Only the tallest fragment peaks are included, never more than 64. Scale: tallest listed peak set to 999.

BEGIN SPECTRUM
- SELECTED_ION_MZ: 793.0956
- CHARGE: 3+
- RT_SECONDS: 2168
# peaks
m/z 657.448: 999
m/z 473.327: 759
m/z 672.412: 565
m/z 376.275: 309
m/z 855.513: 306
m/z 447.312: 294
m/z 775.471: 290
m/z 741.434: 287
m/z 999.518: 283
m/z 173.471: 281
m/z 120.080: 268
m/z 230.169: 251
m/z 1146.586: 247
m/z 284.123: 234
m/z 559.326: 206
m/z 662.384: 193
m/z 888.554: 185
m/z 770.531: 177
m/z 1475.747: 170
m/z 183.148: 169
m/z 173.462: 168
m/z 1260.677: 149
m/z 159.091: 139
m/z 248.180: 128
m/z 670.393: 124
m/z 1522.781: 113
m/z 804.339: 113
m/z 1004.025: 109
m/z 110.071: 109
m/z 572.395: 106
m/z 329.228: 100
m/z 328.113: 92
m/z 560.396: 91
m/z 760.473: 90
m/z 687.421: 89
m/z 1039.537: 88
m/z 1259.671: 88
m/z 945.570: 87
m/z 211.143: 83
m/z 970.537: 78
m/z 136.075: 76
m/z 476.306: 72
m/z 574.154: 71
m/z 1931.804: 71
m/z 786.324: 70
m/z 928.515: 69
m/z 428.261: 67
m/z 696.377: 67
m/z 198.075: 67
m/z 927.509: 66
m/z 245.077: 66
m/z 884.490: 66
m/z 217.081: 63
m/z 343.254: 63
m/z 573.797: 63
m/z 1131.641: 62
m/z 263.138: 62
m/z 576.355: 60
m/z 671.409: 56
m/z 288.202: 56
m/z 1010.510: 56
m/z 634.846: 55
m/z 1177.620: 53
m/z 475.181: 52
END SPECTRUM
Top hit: [TMT6plex]-FVWLLGADEFDPADVPK[TMT6plex]
Probability correct: 99%
Precursor error: -5.1 ppm
Intensity explained: 41%
Cleavages seen: 13 of 16
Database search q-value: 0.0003
Organism: Chaetomium thermophilum
Observed mass: 2376.265 Da
Stretches of unproven order: F1-V2, A7-D8, P12-A13
What each peak is:
ion	m/z
y1 +K[TMT6plex]	376.275
y2 +P	473.327
y3 +V	572.395
y4 +D	687.421
y6 +PA	855.513
y6²⁺	428.261
y7 +D	970.537
b2 +[TMT6plex]-FV	476.306
b3 +W	662.384
b4 +L	775.471
b5 +L	888.554
b6 +G	945.570
b8 +AD	1131.641
b9 +E	1260.677
b11 +FD	1522.781
y4-NH3	670.393
y5-NH3	741.434
int. DPA	284.123
F immonium	120.080
W immonium	159.091
whole tag	230.169

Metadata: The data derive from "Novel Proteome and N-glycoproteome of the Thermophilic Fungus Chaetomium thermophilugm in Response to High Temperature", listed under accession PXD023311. Organism: Thermochaetoides thermophila. The sample: strain: CGMCC 3.17990; material: mycelium; medium: CCM medium; time: 3 days growth; temperature: 30, 50 and 55 °C mixed in one TMT set; fraction: 4. Enzyme: trypsin. Fragmentation was carried out by HCD, with Q Exactive Plus as the instrument.